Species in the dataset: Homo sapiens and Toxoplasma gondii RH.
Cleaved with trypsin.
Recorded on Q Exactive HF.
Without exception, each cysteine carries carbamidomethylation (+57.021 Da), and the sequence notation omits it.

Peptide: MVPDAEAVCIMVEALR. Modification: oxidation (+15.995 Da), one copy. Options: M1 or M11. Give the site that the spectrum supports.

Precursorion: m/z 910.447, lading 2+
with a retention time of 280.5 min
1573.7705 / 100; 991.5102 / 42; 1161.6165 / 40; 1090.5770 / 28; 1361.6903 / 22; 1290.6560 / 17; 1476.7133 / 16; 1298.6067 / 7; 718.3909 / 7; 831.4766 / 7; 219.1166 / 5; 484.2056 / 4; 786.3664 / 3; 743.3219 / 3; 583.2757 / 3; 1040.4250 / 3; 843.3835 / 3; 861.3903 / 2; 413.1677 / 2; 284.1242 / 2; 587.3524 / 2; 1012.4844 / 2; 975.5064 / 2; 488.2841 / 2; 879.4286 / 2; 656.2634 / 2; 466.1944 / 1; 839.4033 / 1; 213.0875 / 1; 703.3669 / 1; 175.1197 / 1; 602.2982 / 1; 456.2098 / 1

The modified residue is M1: M[Oxidation]VPDAEAVCIMVEALR. Evidence: y8 at 991.5102, y10 at 1161.6165 and y14 at 1573.7705. Fits M1. Does not fit M11.

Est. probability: 99%
Annotated peaks: {"y14": 1573.7705, "y8": 991.5102, "y10": 1161.6165, "y9": 1090.5770, "y12": 1361.6903, "y11": 1290.6560, "y13": 1476.7133, "y6": 718.3909, "y7": 831.4766, "a2": 219.1166, "int. PDAEA": 484.2056, "int. PDAEAV": 583.2757, "int. PDAE": 413.1677, "int. PDA": 284.1242, "y5": 587.3524, "y4": 488.2841, "int. PD": 213.0875, "y1": 175.1197}